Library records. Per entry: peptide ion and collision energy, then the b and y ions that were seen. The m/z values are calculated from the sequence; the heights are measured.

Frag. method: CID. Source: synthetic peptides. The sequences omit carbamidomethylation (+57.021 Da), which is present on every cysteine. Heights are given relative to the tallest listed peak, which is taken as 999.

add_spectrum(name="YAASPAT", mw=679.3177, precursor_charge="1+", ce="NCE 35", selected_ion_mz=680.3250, peaks=[(235.108, 40, "b2"), (288.155, 999, "y3"), (306.145, 30, "b3"), (375.187, 330, "y4"), (393.177, 210, "b4"), (446.225, 100, "y5"), (490.230, 80, "b5"), (561.267, 559, "b6")])

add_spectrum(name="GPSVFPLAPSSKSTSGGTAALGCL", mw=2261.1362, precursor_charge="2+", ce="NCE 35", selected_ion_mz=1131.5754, peaks=[(349.154, 10, "y3"), (462.238, 50, "y4"), (488.250, 50, "b5"), (533.275, 50, "y5"), (585.303, 10, "b6"), (604.312, 40, "y6"), (628.338, 10, "b13^2"), (698.387, 90, "b7"), (698.840, 30, "y15^2"), (705.360, 20, "y7"), (722.378, 10, "b15^2"), (747.367, 40, "y16^2"), (762.381, 10, "y8"), (769.424, 330, "b8"), (782.885, 20, "y17^2"), (819.403, 40, "y9"), (829.923, 20, "b18^2"), (887.954, 220, "y19^2"), (900.960, 70, "b20^2"), (906.435, 40, "y10"), (953.509, 40, "b10"), (957.502, 90, "b21^2"), (961.488, 290, "y20^2"), (986.013, 30, "b22^2"), (1007.483, 50, "y11"), (1011.022, 40, "y21^2"), (1040.541, 20, "b11"), (1054.538, 10, "y22^2"), (1066.028, 200, "b23^2"), (1094.515, 60, "y12"), (1103.065, 110, "y23^2"), (1168.636, 30, "b12"), (1222.610, 30, "y13"), (1255.668, 20, "b13"), (1309.642, 30, "y14"), (1356.716, 60, "b14"), (1443.748, 70, "b15"), (1493.726, 999, "y16"), (1500.769, 40, "b16"), (1557.791, 30, "b17"), (1564.764, 260, "y17"), (1658.838, 60, "b18"), (1677.848, 20, "y18"), (1729.875, 120, "b19"), (1774.900, 440, "y19"), (1800.913, 100, "b20"), (1913.997, 20, "b21"), (1921.969, 40, "y20"), (1971.018, 10, "b22")])

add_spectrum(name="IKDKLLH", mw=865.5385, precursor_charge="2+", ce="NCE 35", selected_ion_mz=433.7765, peaks=[(156.077, 260, "y1"), (242.186, 140, "b2"), (243.158, 20, "b4^2"), (269.161, 70, "y2"), (356.242, 50, "b6^2"), (357.213, 90, "b3"), (377.235, 460, "y6^2"), (382.245, 90, "y3"), (485.308, 50, "b4"), (510.340, 140, "y4"), (598.392, 80, "b5"), (625.367, 999, "y5"), (711.476, 370, "b6"), (753.462, 100, "y6")])

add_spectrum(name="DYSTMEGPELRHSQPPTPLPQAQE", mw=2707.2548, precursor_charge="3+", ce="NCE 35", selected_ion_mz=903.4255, peaks=[(276.119, 10, "y2"), (347.156, 20, "y3"), (572.267, 230, "y5"), (598.218, 10, "b5"), (708.814, 30, "b12^2"), (727.260, 30, "b6"), (752.330, 20, "b13^2"), (782.404, 100, "y7"), (784.282, 30, "b7"), (793.408, 10, "y14^2"), (816.360, 340, "b14^2"), (849.950, 30, "y15^2"), (864.886, 30, "b15^2"), (881.335, 20, "b8"), (883.452, 10, "y8"), (962.997, 50, "y17^2"), (963.936, 170, "b17^2"), (991.508, 170, "y18^2"), (1056.029, 150, "y19^2"), (1069.005, 999, "b19^2"), (1077.557, 140, "y10"), (1117.531, 10, "b20^2"), (1121.550, 70, "y20^2"), (1123.461, 30, "b10"), (1172.073, 60, "y21^2"), (1181.560, 180, "b21^2"), (1215.589, 110, "y22^2"), (1217.079, 310, "b22^2"), (1281.108, 20, "b23^2")])

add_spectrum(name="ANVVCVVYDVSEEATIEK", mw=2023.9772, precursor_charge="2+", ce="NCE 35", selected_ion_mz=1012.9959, peaks=[(384.224, 42, "b4"), (389.239, 85, "y3"), (490.287, 128, "y4"), (544.255, 106, "b5"), (561.324, 106, "y5"), (643.323, 128, "b6"), (690.367, 170, "y6"), (691.838, 42, "y12^2"), (741.372, 42, "y13^2"), (742.392, 255, "b7"), (819.409, 276, "y7"), (870.922, 128, "y15^2"), (905.455, 255, "b8"), (906.441, 638, "y8"), (920.456, 42, "y16^2"), (977.477, 64, "y17^2"), (1005.510, 170, "y9"), (1020.482, 21, "b9"), (1119.550, 298, "b10"), (1120.537, 701, "y10"), (1206.582, 85, "b11"), (1283.600, 999, "y11"), (1335.625, 64, "b12"), (1382.669, 531, "y12"), (1464.667, 106, "b13"), (1481.737, 234, "y13"), (1535.705, 149, "b14"), (1636.752, 64, "b15"), (1641.768, 298, "y14"), (1740.836, 64, "y15"), (1749.836, 42, "b16"), (1878.879, 64, "b17")])

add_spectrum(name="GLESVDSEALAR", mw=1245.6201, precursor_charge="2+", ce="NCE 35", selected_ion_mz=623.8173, peaks=[(246.156, 190, "y2"), (300.155, 50, "b3"), (359.240, 140, "y3"), (381.193, 10, "y7^2"), (387.187, 50, "b4"), (430.277, 170, "y4"), (486.256, 180, "b5"), (538.765, 230, "y10^2"), (559.320, 110, "y5"), (595.307, 40, "y11^2"), (601.283, 140, "b6"), (646.352, 190, "y6"), (688.315, 40, "b7"), (761.379, 999, "y7"), (817.357, 70, "b8"), (860.447, 160, "y8"), (888.395, 80, "b9"), (947.479, 310, "y9"), (1001.479, 180, "b10"), (1072.516, 80, "b11"), (1076.522, 60, "y10")])

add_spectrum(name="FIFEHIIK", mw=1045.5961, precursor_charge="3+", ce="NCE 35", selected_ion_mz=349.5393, peaks=[(147.113, 10, "y1"), (260.197, 20, "y2"), (261.160, 300, "b2"), (320.195, 20, "y5^2"), (337.668, 30, "b5^2"), (373.281, 20, "y3"), (393.729, 999, "y6^2"), (394.211, 440, "b6^2"), (450.271, 320, "y7^2"), (510.340, 30, "y4"), (639.382, 10, "y5")])

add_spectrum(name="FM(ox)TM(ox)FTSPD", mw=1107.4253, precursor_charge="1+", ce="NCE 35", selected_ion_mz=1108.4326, peaks=[(396.159, 48, "b3"), (543.194, 95, "b4"), (566.246, 71, "y5"), (690.263, 238, "b5"), (713.281, 119, "y6"), (791.310, 285, "b6"), (814.329, 761, "y7"), (878.342, 999, "b7"), (961.364, 214, "y8"), (975.395, 48, "b8")])